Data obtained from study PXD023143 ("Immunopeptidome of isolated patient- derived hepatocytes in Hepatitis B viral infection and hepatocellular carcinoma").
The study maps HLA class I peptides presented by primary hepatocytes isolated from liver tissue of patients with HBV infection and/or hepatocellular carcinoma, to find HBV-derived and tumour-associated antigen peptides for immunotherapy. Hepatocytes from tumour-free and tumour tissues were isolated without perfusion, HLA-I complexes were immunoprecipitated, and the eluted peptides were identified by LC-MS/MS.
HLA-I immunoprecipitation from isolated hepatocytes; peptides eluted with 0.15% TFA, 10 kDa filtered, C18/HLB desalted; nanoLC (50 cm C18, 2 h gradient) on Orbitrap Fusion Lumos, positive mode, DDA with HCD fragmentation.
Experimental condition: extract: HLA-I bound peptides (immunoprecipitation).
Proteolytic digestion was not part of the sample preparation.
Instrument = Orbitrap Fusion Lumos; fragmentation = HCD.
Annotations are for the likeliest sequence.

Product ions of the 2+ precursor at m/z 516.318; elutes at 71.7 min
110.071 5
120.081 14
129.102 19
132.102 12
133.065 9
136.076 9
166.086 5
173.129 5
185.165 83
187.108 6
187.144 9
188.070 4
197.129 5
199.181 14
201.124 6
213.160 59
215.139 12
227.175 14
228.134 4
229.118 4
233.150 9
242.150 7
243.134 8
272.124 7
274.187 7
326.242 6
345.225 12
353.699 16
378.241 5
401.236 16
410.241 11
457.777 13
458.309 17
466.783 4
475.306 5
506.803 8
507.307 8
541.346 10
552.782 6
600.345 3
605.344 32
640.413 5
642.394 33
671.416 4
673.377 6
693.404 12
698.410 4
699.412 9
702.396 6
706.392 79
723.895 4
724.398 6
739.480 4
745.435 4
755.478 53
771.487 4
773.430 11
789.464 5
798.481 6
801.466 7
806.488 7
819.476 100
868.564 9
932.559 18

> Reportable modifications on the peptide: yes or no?
Yes. Reportable: oxidation on M5.

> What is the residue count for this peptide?
9 residues long.

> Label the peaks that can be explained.
274.187 y2 +RV, 345.225 y3 +A, 458.309 y4 +I, 605.344 y5 +M(ox), 706.392 y6 +T, 353.699 y6²⁺, 819.476 y7 +L, 410.241 y7²⁺, 932.559 y8 +L, 466.783 y8²⁺, 213.160 b2 +VL, 326.242 b3 +L, 457.777 b8²⁺, 541.346 y5-CH4SO, 642.394 y6-CH4SO, 755.478 y7-CH4SO, 801.466 y7-H2O, 378.241 y7-CH4SO²⁺, 401.236 y7-H2O²⁺, 868.564 y8-CH4SO, 185.165 a2, 507.307 parent-H2O²⁺, 187.144 int. LT-CO, 197.129 int. LT-H2O, 199.181 int. LL-CO, 215.139 int. LT, 227.175 int. LL

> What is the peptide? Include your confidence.
#1 VLLTM(ox)IARV 99%

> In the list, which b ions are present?
b2, b3 and b8.

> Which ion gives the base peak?
Assignment for m/z 819.476: y7, i.e. the last 7 residues (LTMIARV), charge 1+.